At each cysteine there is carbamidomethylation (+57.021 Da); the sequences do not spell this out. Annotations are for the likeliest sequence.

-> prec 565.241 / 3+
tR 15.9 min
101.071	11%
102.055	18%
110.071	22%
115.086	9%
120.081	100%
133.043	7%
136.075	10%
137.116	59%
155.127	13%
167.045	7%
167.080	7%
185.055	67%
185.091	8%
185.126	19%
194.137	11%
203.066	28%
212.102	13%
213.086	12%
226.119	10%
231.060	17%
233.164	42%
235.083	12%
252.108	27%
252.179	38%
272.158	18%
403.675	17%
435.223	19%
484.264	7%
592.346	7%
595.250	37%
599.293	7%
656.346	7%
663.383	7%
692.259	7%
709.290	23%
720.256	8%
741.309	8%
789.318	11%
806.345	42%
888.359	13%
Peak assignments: 185.126 (y1+ +R[Label:13C(6)15N(4)]), 272.158 (y2+ +S), 435.223 (y3+ +Y), 595.250 (y4+ +C), 709.290 (y5+ +N), 806.345 (y6+ +P), 403.675 (y6++), 599.293 (b5+), 888.359 (b7+ +CE), 692.259 (y5-NH3+), 789.318 (y6-NH3+), 741.309 (b6-H2O+), 233.164 (a2+), 212.102 (internal-PN), 252.108 (internal-NH), 102.055 (imm E), 110.071 (imm H), 120.081 (imm F), 133.043 (imm C(cam)), 136.075 (imm Y)
Top candidate: FINHSCEPNCYSR[Label:13C(6)15N(4)]
Match confidence: 99%
Mods: a heavy SILAC label on R13; Chemical formula: C64[13C]6H102N18[15N]4O23S2; Calculated monoisotopic mass: 1692.7012 Da; Intensity explained: 57%; Cleavages seen: 7 of 12; Protein: Histone-lysine N-methyltransferase 2A (KMT2A, Q03164); Residues: 3904-3916; Protein's organism: Homo sapiens; Measured neutral mass: 1692.701 Da

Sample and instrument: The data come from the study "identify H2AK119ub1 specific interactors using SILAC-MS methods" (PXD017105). Derived from Homo sapiens. Sample conditions: strain: HEK293T; material: nuclear extract pull-down; extract: mononucleosome pull-down, in-gel digest; bait: H2AK119ub1 mononucleosome and unmodified H2A mononucleosome mixed. Enzymatic digestion was performed using trypsin. Fragmentation: HCD; instrument: Q Exactive.